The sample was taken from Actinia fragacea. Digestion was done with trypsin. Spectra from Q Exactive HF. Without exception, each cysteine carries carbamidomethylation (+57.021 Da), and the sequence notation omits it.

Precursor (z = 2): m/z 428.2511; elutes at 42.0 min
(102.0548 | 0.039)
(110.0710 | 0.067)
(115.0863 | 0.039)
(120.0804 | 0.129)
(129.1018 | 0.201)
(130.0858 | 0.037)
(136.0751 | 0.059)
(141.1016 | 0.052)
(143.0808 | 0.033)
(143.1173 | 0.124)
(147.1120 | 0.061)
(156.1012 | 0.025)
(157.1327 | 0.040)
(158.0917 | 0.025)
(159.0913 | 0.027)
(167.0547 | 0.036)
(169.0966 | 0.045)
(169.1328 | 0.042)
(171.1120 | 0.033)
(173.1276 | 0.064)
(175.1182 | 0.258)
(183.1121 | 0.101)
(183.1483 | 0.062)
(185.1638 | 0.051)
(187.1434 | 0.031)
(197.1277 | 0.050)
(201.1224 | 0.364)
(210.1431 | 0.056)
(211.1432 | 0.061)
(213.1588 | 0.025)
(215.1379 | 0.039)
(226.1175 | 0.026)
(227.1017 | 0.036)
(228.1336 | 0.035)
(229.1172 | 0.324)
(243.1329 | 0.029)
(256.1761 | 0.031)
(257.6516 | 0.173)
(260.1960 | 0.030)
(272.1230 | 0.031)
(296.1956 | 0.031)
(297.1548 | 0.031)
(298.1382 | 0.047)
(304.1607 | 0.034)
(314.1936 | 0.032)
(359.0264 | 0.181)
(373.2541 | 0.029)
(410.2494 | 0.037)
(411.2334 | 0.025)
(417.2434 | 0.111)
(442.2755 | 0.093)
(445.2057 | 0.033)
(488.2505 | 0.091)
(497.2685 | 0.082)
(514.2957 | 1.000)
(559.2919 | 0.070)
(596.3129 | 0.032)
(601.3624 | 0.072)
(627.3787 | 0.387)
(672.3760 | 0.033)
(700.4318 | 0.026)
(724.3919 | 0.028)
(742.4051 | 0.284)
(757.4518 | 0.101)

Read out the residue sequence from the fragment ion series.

With a charge of 2+, the precursor at m/z 428.2511 amounts to 854.488 Da as a neutral molecule.

y series, C-terminal residue first, counted from water plus a proton (19.018):
y1 175.1182: +156.1004 = R
y2 304.1607: +129.0425 = E
y3 417.2434: +113.0827 = L/I
y4 514.2957: +97.0523 = P
y5 627.3787: +113.0830 = L/I
y6 742.4051: +115.0264 = D
Final y -> MH+: 113.09 = L/I

The spectrum is assigned to LDLPLER, calculated mass 854.486 Da. The steps do not tell L from I, so the letters chosen there are not shown by the ladders.

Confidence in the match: 0.99
Peak identities:
y1: 175.1182
y2: 304.1607
y3: 417.2434
y4: 514.2957
y4 2+: 257.6516
y5: 627.3787
y5 2+: 314.1936
y6: 742.4051
b2: 229.1172
y1-NH3: 158.0917
y4-NH3: 497.2685
y6-H2O: 724.3919
a2: 201.1224
int. LP-CO: 183.1483
int. LP: 211.1432
int. LE-CO: 215.1379
int. LE: 243.1329
immonium E: 102.0548